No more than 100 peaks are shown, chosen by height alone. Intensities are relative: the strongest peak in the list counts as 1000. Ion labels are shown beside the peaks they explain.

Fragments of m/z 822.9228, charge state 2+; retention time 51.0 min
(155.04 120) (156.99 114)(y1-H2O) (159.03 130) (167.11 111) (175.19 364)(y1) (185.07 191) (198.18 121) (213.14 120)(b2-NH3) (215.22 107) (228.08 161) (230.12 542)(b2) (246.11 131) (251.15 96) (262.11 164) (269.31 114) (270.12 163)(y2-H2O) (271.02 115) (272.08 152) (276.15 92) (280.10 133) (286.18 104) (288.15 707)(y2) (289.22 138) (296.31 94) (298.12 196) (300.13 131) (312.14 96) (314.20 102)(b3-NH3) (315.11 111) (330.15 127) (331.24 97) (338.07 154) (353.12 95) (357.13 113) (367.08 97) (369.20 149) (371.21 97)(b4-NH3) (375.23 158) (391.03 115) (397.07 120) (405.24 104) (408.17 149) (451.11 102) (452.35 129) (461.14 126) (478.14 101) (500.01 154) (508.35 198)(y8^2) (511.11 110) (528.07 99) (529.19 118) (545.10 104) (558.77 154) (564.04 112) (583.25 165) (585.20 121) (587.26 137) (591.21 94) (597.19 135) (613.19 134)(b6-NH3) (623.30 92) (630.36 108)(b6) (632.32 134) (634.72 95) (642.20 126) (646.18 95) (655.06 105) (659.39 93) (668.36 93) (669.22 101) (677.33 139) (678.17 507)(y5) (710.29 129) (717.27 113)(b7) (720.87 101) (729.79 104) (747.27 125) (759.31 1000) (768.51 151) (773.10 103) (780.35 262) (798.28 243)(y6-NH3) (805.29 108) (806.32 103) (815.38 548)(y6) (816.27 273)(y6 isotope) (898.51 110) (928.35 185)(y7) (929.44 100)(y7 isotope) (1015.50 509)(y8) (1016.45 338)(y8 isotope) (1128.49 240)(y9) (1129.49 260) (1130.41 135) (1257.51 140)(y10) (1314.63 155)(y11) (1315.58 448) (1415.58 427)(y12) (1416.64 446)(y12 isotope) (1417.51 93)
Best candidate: TKTGELSIHC(+57.02)TELR [secure, 99%]
PTMs: carbamidomethylation on C10 | Elemental formula: C68H117N21O24S | Calculated monoisotopic mass: 1643.8301 Da | Error: +0.6 ppm | Intensity explained: 39% | Backbone bonds with an ion: 10 of 13 | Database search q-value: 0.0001 | Protein: Lysine--tRNA ligase (lysS, Q8XD57) | Species: Escherichia coli

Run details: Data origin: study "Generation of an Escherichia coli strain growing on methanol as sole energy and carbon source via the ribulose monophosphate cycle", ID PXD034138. The sample was prepared from Escherichia coli. Recorded for this sample: material: cells. The protein sample was treated with trypsin for digestion. Source instrument: Orbitrap Fusion Lumos. The fragment scans are low resolution (about ±0.5 m/z).